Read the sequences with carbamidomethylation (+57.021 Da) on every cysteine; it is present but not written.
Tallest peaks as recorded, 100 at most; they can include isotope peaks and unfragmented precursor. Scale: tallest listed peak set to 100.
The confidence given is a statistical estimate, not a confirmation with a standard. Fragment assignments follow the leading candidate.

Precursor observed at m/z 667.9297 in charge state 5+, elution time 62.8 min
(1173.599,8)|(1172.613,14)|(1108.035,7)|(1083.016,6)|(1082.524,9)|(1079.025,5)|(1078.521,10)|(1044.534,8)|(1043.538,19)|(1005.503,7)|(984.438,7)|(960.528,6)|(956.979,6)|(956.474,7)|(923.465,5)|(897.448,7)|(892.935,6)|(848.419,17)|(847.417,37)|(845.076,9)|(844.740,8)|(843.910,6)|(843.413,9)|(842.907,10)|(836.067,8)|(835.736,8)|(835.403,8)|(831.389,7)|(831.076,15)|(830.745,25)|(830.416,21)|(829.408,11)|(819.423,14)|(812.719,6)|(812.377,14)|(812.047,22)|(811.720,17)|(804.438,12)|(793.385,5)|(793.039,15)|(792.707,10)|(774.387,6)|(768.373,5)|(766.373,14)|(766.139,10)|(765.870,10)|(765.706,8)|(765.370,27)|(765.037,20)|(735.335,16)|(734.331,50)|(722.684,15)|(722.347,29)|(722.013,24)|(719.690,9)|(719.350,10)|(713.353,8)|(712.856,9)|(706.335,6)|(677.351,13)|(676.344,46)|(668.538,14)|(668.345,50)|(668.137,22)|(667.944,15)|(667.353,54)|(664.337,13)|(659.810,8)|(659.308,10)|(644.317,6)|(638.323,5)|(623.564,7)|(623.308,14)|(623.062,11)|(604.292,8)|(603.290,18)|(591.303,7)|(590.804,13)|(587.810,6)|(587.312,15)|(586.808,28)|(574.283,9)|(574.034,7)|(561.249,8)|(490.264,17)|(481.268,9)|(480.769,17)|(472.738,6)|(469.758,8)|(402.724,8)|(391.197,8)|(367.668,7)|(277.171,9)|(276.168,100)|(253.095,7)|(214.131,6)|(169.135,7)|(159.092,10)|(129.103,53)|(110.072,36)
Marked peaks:
276.168  y2
391.197  y3
490.264  y4
676.344  y5
804.438  y6
402.724  y6++
960.528  y8
480.769  y8++
1172.613  y10
586.808  y10++
644.317  y11++
712.856  y12++
923.465  y16++
1078.521  y18++
719.350  y18+++
765.037  y19+++
830.416  y21+++
214.131  b2
603.290  b5
734.331  b6
367.668  b6++
847.417  b7
472.738  b8++
1043.538  b9
590.804  b10++
664.337  b11++
774.387  b13++
842.907  b14++
956.474  b16++
1082.524  b18++
722.013  b18+++
792.707  b20+++
811.720  b21+++
844.740  b22+++
768.373  y13-NH3++
829.408  b7-H2O
706.335  a6
819.423  a7
253.095  int(HD)
110.072  Imm-H
159.092  Imm-W
277.171  y2 M+1
481.268  y8++ M+1
587.312  y10++ M+1
587.810  y10++ M+2
591.303  b10++ M+1
604.292  b5 M+1
677.351  y5 M+1
713.353  y12++ M+1
719.690  y18+++ M+1
722.347  b18+++ M+1
722.684  b18+++ M+2
735.335  b6 M+1
765.370  y19+++ M+1
765.706  y19+++ M+2
793.039  b20+++ M+1
812.047  b21+++ M+1
812.377  b21+++ M+2
812.719  b21+++ M+3
830.745  y21+++ M+1
831.076  y21+++ M+2
843.413  b14++ M+1
843.910  b14++ M+2
845.076  b22+++ M+1
848.419  b7 M+1
956.979  b16++ M+1
1044.534  b9 M+1
1079.025  y18++ M+1
1083.016  b18++ M+1
Likeliest peptide: GRPEYMIPVHFYGHVQHDPDGVKWVDTR [0.99]
PTMs: none
Theoretical neutral mass: 3334.6094 Da
Share of listed intensity explained: 71%
Backbone bonds with an ion: 21 of 27
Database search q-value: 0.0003
Protein match: Alpha-1,4 glucan phosphorylase (PYGM, A0A6J0UG01)
Residues: 193-220
Taxon: Pogona vitticeps
Precursor neutral mass: 3334.612 Da
Stretches of unproven order: G1-R2, P3-Y5, V15-Q16, P19-D20, T27-R28

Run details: The study's record names Anolis carolinensis and Pogona vitticeps. Conditions of this sample: material: back skin. Protein cleavage by trypsin. MS instrument: Orbitrap Exploris 480 | fragmentation: HCD.